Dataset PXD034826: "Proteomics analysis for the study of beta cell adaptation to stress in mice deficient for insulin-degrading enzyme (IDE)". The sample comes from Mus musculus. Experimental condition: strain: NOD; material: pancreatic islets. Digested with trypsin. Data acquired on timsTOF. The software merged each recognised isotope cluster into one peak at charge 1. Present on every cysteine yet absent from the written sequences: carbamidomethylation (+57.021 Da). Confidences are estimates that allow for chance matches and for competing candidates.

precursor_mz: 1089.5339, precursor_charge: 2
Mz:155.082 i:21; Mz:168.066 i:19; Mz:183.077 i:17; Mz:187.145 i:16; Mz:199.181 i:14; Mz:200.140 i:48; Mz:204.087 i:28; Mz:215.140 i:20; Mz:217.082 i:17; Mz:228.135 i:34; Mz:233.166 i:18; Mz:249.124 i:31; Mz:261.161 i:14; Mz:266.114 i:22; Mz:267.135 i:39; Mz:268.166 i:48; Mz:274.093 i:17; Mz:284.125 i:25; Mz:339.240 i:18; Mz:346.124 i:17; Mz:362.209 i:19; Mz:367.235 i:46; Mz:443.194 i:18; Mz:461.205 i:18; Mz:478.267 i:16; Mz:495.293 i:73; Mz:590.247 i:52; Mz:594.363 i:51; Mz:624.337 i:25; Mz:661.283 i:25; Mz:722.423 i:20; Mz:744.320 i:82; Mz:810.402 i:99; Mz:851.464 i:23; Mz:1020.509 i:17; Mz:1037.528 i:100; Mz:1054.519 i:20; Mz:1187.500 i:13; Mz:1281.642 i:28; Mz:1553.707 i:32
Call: NLPGLVQEGEPFSEEATLFT (0.90)
Modified residues: none
Explained intensity: 70%
Cleavages seen: 8 of 19
Taxon: Mus musculus
Observed mass: 2177.053 Da
Specificity: one end was not made by the enzyme
Stretches of unproven order: N1-L2, P3-L5, G9-E10, P11-F12, S13-L18, F19-T20
Peaks accounted for: internal PG = 155.082; internal TL-CO = 187.145; a2 = 200.140; internal TL = 215.140; internal SE = 217.082; b2 = 228.135; internal LF-CO = 233.166; y2-H2O = 249.124; internal LF = 261.161; internal GEP-H2O = 266.114; y2 = 267.135; internal LPG = 268.166; internal GEP = 284.125; internal SEE = 346.124; y3-H2O = 362.209; internal PGLV = 367.235; internal EPFS = 461.205; b5-NH3 = 478.267; b5 = 495.293; internal PFSEE = 590.247; b6 = 594.363; internal PGLVQE = 624.337; internal PFSEEA = 661.283; b7 = 722.423; b8 = 851.464; b10-NH3 = 1020.509; b10 = 1037.528; b12 = 1281.642